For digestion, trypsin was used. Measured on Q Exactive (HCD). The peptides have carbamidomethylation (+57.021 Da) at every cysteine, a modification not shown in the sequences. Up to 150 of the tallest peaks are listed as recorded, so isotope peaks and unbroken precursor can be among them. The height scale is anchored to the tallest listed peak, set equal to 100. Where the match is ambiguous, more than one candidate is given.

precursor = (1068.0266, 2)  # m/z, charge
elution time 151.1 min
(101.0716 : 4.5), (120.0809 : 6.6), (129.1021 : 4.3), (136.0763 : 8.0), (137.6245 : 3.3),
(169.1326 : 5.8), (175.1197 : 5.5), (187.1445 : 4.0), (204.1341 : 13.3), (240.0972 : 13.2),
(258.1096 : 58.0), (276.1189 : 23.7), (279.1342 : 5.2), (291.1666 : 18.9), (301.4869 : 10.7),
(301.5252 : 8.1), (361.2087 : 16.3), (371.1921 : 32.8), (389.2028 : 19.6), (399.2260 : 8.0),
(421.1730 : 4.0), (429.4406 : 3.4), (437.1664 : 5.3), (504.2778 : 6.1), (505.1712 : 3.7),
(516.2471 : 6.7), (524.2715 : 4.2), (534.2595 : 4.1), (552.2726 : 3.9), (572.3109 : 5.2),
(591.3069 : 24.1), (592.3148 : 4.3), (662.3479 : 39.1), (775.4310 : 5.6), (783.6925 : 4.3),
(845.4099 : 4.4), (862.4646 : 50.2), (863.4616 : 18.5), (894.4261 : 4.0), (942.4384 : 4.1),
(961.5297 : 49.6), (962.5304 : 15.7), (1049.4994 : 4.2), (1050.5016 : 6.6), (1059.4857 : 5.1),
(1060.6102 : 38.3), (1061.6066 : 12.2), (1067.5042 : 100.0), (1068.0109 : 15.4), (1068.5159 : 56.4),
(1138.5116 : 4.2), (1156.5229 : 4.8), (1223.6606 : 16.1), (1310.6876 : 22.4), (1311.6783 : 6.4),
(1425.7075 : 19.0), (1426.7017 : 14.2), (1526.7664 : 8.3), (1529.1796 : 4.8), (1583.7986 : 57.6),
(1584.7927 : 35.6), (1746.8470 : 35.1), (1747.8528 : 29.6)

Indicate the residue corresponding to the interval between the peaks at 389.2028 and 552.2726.
Measured gap 163.0698 versus residue mass 163.0633: a match to tyrosine (Y).

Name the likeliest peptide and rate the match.
SSTIYGTDSYVVSLASNVSGK
Match confidence: almost certain, 99%

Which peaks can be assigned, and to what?
  258.1096 b3-H2O
  1583.7986 y16
  862.4646 y9
  961.5297 y10
  662.3479 y7
  1060.6102 y11
  1584.7927 y16 M+1
  1746.8470 y17
  371.1921 b4-H2O
  1747.8528 y17 M+1
  591.3069 y6
  276.1189 b3
  1310.6876 y13
  389.2028 b4
  1425.7075 y14
  291.1666 y3
  863.4616 y9 M+1
  361.2087 a4
  1223.6606 y12
  962.5304 y10 M+1
  1426.7017 y14 M+1
  204.1341 y2
  1061.6066 y11 M+1
  1526.7664 y15
  136.0763 imm(Y)
  504.2778 y5
  775.4310 y8
  437.1664 internal YGTD
  1156.5229 b11-H2O
  129.1021 y1-H2O
  592.3148 y6 M+1
  524.2715 a5
  534.2595 b5-H2O
  552.2726 b5

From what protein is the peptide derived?
Intraflagellar transport protein 172 homolog (IFT172, A0A8V0Y1F1, Gallus gallus), residues 145 to 165.